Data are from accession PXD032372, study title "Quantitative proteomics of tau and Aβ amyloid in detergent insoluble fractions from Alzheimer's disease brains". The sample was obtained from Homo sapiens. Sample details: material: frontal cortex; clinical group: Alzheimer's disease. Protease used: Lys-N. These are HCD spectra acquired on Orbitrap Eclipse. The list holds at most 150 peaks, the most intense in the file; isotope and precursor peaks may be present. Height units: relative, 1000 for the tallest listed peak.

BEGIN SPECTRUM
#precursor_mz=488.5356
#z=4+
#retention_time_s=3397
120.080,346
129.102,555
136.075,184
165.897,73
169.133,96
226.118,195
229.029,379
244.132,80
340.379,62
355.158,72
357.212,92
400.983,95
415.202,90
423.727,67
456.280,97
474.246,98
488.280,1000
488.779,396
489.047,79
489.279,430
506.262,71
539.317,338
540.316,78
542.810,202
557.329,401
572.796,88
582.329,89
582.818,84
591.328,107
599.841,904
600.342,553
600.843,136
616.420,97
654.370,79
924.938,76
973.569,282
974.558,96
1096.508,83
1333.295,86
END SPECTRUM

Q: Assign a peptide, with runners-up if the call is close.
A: KDIVTPVPQEEVKTVIR
Reliability: 99%

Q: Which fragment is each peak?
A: 226.118 b2-H2O+, 244.132 b2+, 355.158 internal PQE, 357.212 b3+, 456.280 b4+, 539.317 b5-H2O+, 540.316 b5-H2O+ isotope, 542.810 y9-NH3++, 557.329 b5+, 591.328 y10-NH3++, 599.841 y10++, 600.342 y10++ isotope, 600.843 y10++ 2nd isotope, 616.420 y5+, 654.370 b6+, 973.569 y8+

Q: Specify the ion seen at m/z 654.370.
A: m/z 654.370 = b6+; the first 6 residues (KDIVTP), charge 1+.

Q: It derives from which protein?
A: Calcium-dependent secretion activator 1 (CADPS, Q9ULU8), residues 823 to 839.